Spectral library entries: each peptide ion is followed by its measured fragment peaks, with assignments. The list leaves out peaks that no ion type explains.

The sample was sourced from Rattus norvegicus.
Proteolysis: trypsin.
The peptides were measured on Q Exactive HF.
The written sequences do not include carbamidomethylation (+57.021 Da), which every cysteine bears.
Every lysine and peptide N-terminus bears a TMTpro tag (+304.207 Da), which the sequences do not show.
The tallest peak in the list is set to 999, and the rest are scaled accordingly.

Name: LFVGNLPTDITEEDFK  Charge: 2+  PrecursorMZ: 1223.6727
305.214 201 cleaved tag
314.135 57 internal PTD
390.304 197 a1
418.298 647 b1
427.219 39 internal LPTD
451.320 325 y1
537.372 98 a2
565.367 646 b2
598.388 585 y2
636.440 125 a3
664.435 547 b3
713.415 266 y3
721.457 214 b4
807.505 138 a5
824.450 39 y4-H2O
835.500 970 b5
842.458 231 y4
920.589 256 a6
948.584 940 b6
971.501 182 y5
1054.538 29 y6-H2O
1072.549 334 y6
1146.686 45 b8
1185.632 280 y7
1244.687 37 b9-NH3
1261.711 271 b9
1300.661 108 y8
1374.796 97 b10
1401.709 57 y9
1475.842 42 b11
1480.749 110 y10-H2O
1498.760 999 y10
1604.888 37 b12
1611.844 126 y11
1725.884 49 y12
1733.924 35 b13
1782.909 193 y13
1848.956 79 b14
1881.976 58 y14
Assignment confidence: very strong, 99%

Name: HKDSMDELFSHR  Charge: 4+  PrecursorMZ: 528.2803
110.071 180 immonium H
120.081 256 immonium F
156.593 20 y2^2
158.092 27 y1-NH3
175.119 230 y1
200.109 19 y3^2
221.640 164 b1^2
225.098 54 internal SH
245.077 42 internal DE
295.151 44 y2-NH3
305.215 114 cleaved tag
312.178 79 y2
382.184 50 y3-NH3
399.210 348 y3
414.279 26 a1
442.273 67 b1
546.279 726 y4
548.337 24 internal KD
642.336 22 y5-NH3
659.363 276 y5
770.394 112 y6-H2O
788.405 180 y6
846.582 50 a2
874.576 147 b2
886.408 24 y7-NH3
903.432 231 y7
989.603 583 b3
1034.474 38 y8
1048.640 124 a4
1058.625 320 b4-H2O
1076.635 557 b4
1121.505 47 y9
1179.680 62 a5
1189.666 28 b5-H2O
1207.676 104 b5
1236.532 27 y10
1304.692 85 b6-H2O
1322.703 999 b6
1423.751 145 a7
1433.733 46 b7-H2O
1451.745 513 b7
1536.837 31 a8
1564.829 43 b8
Assignment confidence: very strong, 99%

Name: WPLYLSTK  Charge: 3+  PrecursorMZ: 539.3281
136.076 870 immonium Y
159.092 78 immonium W
305.215 162 cleaved tag
451.320 489 y1
463.299 151 a1
491.295 999 b1
552.368 335 y2
639.401 179 y3
701.431 228 b3
864.494 42 b4
Assignment confidence: very strong, 99%

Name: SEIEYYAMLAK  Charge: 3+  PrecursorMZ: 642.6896
136.076 999 immonium Y
175.090 16 internal AM-CO
203.085 16 internal AM
207.113 17 internal YA-CO
217.137 40 internal ML-CO
235.108 22 internal YA
245.132 11 internal ML
299.139 27 internal YY-CO
305.215 38 cleaved tag
327.134 18 internal YY
392.247 16 b1
451.320 333 y1
521.289 84 b2
522.357 473 y2
634.373 122 b3
635.441 181 y3
735.422 24 a4
745.406 10 b4-H2O
763.416 852 b4
766.482 96 y4
837.519 50 y5
898.483 56 a5
908.467 26 b5-H2O
926.479 830 b5
1061.546 26 a6
1089.543 156 b6
1160.580 163 b7
1291.618 22 b8
Assignment confidence: very strong, 99%

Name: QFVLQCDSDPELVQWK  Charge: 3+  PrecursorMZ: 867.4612
120.081 45 immonium F
199.108 194 internal PE-CO
227.103 595 internal PE
228.135 40 internal VQ
242.150 63 internal LQ
276.065 77 internal CD
305.215 78 cleaved tag
340.187 323 internal PEL
342.130 75 internal DPE
433.273 279 b1
439.255 66 internal PELV
451.320 802 y1
478.124 166 internal CDSD
552.347 63 a2
567.314 40 internal PELVQ
580.342 423 b2
637.400 937 y2
651.416 128 a3
679.410 999 b3
747.448 240 y3-H2O
748.432 316 y3-NH3
764.505 36 a4
765.458 626 y3
792.494 835 b4
864.527 383 y4
892.558 62 a5
920.553 661 b5
977.611 93 y5
1080.584 152 b6
1195.611 194 b7
1203.708 201 y7
1282.644 140 b8
1379.653 157 b9-H2O
1397.671 939 b9
1605.754 72 b11-H2O
1623.765 117 b11
Assignment confidence: very strong, 99%